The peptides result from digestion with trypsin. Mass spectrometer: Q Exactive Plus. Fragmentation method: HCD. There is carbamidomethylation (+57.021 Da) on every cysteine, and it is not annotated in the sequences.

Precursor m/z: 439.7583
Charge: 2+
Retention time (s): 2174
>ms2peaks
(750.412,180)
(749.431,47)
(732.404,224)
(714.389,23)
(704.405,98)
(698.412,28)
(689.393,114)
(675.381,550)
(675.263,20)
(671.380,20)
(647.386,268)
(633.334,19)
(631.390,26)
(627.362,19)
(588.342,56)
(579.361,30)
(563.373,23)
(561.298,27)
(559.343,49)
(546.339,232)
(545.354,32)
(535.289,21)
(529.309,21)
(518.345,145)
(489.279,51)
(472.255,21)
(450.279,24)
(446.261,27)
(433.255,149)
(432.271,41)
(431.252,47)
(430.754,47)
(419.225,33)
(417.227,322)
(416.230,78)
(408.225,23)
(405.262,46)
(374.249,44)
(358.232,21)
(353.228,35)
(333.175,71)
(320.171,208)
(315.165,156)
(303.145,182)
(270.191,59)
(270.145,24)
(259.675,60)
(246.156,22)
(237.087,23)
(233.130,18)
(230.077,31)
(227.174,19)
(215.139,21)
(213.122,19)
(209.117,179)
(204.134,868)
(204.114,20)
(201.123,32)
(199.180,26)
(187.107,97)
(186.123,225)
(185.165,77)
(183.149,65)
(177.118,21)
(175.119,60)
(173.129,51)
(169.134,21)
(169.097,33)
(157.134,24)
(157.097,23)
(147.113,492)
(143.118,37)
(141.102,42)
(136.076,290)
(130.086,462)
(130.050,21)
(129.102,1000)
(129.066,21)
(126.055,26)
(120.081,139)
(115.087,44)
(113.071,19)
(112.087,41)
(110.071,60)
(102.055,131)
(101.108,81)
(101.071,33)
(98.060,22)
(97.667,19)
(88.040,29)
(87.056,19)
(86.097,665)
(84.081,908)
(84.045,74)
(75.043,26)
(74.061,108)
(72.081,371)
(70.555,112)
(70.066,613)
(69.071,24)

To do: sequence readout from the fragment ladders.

Taking the precursor at m/z 439.7583 with its charge of 2+, we get a neutral mass of 877.502 Da.

y ions in order from the C-terminus, measured from water plus a proton (19.018):
y1 147.113: +128.095 = K
y2 204.134: +57.021 = G
y3 333.175: +129.041 = E
y4 446.261: +113.086 = L/I
y5 559.343: +113.082 = L/I
End of the y ladder to MH+: 319.17 = a mass that would fit R + Y

The b series is read from the N-terminus and starts from a proton (1.007):
b2 320.171: +319.164 = a mass that would fit R + Y
b3 433.255: +113.084 = L/I
b4 546.339: +113.084 = L/I
b5 675.381: +129.042 = E
b6 732.404: +57.023 = G
From the final b ion to the full peptide (MH+, water subtracted): 128.09 = K

Sequence with mass gaps: <319.164>LLEGK. L = Leu or Ile.

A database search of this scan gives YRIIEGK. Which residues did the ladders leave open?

319.164 = YR (calculated 319.164)
Peptide mass: 877.502 Da (calculated).

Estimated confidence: firm, 99%
Annotated peaks: Imm-E-H2O (84.045); Imm-K-NH3 (84.081); Imm-L/I (86.097); Imm-K (101.108); Imm-E (102.055); Imm-R-NH3 (112.087); y1-H2O (129.102); y1-NH3 (130.086); Imm-Y (136.076); y1 (147.113); y2-H2O (186.123); y2-NH3 (187.107); internal-II-CO (199.180); y2 (204.134); internal-II (227.174); internal-RI (270.191); b2-NH3 (303.145); y3-H2O (315.165); b2 (320.171); y3 (333.175); a3 (405.262); b3-NH3 (416.230); precursor-H2O 2+ (430.754); precursor-H2O 2+ isotope (431.252); b3 (433.255); y4 (446.261); a4 (518.345); b4-NH3 (529.309); b4 (546.339); y5 (559.343); a5 (647.386); b5 (675.381); y6-NH3 (698.412); a6 (704.405); b6-H2O (714.389); b6 (732.404)